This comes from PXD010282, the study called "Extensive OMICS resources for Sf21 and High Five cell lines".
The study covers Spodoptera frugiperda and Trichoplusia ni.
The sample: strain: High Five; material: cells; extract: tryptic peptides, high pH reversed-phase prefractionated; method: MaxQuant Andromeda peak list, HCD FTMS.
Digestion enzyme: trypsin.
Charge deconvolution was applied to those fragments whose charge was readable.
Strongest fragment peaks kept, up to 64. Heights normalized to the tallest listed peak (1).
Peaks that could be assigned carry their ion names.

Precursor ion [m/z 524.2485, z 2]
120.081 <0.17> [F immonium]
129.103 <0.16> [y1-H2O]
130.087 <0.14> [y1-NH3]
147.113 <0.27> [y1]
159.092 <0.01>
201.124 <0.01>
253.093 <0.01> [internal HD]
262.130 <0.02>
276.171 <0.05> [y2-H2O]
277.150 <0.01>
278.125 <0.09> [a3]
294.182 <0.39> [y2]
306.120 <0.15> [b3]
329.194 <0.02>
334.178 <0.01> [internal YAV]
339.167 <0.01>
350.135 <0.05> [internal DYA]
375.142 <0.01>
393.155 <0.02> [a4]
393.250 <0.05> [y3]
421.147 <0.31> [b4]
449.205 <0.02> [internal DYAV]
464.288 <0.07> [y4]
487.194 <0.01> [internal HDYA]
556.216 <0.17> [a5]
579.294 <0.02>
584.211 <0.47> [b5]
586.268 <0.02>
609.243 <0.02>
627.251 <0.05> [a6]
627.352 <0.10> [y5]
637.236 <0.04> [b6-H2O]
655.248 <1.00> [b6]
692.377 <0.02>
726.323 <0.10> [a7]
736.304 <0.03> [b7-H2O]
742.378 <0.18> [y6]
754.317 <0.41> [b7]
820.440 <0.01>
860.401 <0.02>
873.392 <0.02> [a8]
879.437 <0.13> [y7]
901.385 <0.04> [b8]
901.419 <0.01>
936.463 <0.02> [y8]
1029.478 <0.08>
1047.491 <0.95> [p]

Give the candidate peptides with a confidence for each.
[Gln->pyro-Glu]-QGHDYAVFK 99%

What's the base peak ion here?
mz=655.248; ion=b6; description=the first 6 residues (QGHDYA), charge 1+

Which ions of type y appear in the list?
y1, y2, y3, y4, y5, y6, y7 and y8.

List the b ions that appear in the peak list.
b3, b4, b5, b6, b7 and b8.

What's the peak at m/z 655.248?
That peak, m/z 655.248, is b6: the first 6 residues (QGHDYA), charge 1+.